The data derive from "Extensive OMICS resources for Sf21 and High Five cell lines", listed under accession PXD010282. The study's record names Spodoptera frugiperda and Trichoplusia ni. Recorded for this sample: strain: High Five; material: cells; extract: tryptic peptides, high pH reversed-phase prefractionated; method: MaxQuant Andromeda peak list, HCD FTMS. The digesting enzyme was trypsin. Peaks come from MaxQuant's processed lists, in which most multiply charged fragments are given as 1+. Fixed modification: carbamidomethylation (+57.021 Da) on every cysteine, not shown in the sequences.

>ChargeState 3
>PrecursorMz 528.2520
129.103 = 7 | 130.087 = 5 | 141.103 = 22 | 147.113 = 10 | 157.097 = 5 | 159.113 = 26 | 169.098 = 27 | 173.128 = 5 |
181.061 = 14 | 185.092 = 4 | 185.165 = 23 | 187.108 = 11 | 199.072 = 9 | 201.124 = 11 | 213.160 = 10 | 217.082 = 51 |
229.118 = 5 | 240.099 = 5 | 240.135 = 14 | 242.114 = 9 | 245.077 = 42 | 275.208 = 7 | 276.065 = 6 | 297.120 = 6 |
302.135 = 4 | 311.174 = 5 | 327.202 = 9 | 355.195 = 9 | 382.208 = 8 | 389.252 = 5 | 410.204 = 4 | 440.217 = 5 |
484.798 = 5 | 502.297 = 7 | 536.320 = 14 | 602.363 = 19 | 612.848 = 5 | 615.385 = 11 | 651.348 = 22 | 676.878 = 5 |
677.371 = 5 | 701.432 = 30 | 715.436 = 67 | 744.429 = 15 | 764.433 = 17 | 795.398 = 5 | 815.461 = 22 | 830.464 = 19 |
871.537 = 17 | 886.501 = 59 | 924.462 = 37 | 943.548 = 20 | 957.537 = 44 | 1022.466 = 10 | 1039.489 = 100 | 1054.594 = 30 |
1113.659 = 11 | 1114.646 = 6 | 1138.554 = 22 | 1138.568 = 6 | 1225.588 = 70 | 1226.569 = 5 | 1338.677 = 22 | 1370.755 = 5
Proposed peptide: DEISVDCLDFNKK
How sure: almost certain, 99%
Also possible: none
Modifications: only the fixed ones | Theoretical neutral mass: 1581.7345 Da | Precursor mass error: -0.2 ppm | Bonds covered: 11 of 12 | Stretches of unproven order: D1-E2
Fragment ions: {"147.113": "y1 +K", "275.208": "y2 +K", "389.252": "y3 +N", "536.320": "y4 +F", "651.348": "y5 +D", "764.433": "y6 +L", "924.462": "y7 +C", "1039.489": "y8 +D", "1138.554": "y9 +V", "1225.588": "y10 +S", "1338.677": "y11 +I", "245.077": "b2 +DE", "129.103": "y1-H2O", "130.087": "y1-NH3", "1022.466": "y8-NH3", "217.082": "a2", "302.135": "internal SVD"}